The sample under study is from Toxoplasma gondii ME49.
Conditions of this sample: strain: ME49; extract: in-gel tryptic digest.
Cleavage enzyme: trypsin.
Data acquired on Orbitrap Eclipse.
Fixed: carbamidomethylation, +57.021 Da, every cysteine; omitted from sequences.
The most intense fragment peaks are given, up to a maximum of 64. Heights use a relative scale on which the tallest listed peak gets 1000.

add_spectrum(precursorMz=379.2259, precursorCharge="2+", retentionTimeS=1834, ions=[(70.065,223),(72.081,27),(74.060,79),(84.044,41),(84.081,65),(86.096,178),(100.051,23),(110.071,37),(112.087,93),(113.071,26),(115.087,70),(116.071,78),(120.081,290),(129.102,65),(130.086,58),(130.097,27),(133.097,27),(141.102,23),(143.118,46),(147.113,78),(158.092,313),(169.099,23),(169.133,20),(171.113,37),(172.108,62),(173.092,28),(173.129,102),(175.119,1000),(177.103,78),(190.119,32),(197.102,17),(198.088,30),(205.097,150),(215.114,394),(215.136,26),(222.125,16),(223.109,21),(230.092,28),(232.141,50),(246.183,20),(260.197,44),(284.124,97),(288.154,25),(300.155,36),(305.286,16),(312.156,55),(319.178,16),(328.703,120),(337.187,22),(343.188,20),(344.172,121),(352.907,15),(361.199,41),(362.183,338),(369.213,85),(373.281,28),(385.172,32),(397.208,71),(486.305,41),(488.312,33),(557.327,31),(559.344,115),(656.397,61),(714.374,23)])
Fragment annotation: 70.065 -> P immonium; 86.096 -> L/I immonium; 328.703 -> y6^2; 559.344 -> y5; 74.060 -> a1; 147.113 -> y1; 84.081 -> K-17 immonium; 129.102 -> y1-18; 656.397 -> y6; 130.086 -> y1-17; 260.197 -> y2; 171.113 -> a2; 488.312 -> y4; 385.172 -> b4; 373.281 -> y3
Likeliest peptide: TPADILK
Estimated confidence: 99%
Runners-up: n/a
Chemical formula: C34H60N8O11
Calculated mass: 756.4382 Da
Share of listed intensity explained: 22%
Taxon: Toxoplasma gondii
Observed mass: 756.437 Da
Residues the ladder does not order: none